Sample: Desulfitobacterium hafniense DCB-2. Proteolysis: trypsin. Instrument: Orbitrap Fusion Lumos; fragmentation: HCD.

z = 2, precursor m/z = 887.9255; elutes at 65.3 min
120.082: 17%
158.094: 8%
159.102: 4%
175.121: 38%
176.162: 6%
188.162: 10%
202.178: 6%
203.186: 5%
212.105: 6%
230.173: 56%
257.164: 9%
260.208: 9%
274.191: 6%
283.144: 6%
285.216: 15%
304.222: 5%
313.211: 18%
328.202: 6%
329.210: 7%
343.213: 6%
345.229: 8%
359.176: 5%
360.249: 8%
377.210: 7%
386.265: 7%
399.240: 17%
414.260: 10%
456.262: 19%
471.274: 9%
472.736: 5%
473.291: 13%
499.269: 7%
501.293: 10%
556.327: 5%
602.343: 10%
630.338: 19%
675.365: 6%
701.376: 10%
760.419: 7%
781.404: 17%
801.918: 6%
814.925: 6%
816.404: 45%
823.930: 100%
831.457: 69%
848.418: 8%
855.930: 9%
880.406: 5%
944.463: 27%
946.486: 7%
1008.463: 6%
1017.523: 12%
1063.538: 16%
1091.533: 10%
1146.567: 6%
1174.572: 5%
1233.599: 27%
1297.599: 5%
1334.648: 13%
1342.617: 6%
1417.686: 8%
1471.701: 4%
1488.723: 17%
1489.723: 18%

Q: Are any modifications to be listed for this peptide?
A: Yes, the following: a TMT 6/10/11-plex tag on the N-terminus, oxidation on M1 and oxidation on M10.

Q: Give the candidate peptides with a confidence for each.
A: [TMT6plex]-M[Oxidation]TSEADAGFM[Oxidation]QAVR
Conf.: near certain

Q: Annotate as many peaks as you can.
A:
| m/z | ion |
|---|---|
| 831.457 | y8-CH4SO |
| 230.173 | cleaved tag |
| 816.404 | b6-CH4SO |
| 175.121 | y1 |
| 944.463 | b8-CH4SO |
| 1233.599 | y12-CH4SO |
| 456.262 | y4-NH3 |
| 630.338 | b4-CH4SO |
| 120.082 | F immonium |
| 1334.648 | y13-CH4SO |
| 473.291 | y4 |
| 1017.523 | y10-CH4SO |
| 414.260 | b2-CH4SO |
| 501.293 | b3-CH4SO |
| 701.376 | b5-CH4SO |
| 1091.533 | b9-CH4SO |
| 257.164 | y2-NH3 |
| 855.930 | p-CH4SO++ |
| 345.229 | y3 |
| 158.094 | y1-NH3 |
| 760.419 | y7-CH4SO |
| 377.210 | b1 |
| 946.486 | y9-CH4SO |
| 1146.567 | y11-CH4SO |
| 1008.463 | b8 |
| 274.191 | y2 |
| 328.202 | y3-NH3 |
| 556.327 | y5-CH4SO |
| 1297.599 | y12 |
| 880.406 | b6 |

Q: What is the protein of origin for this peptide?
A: 3-chloro-4-hydroxyphenylacetate reductive dehalogenase (cprA, P81594), residues 91 to 104.

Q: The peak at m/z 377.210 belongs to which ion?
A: The ion observed at m/z 377.210 is b1. It represents the first residue (M), charge 1+.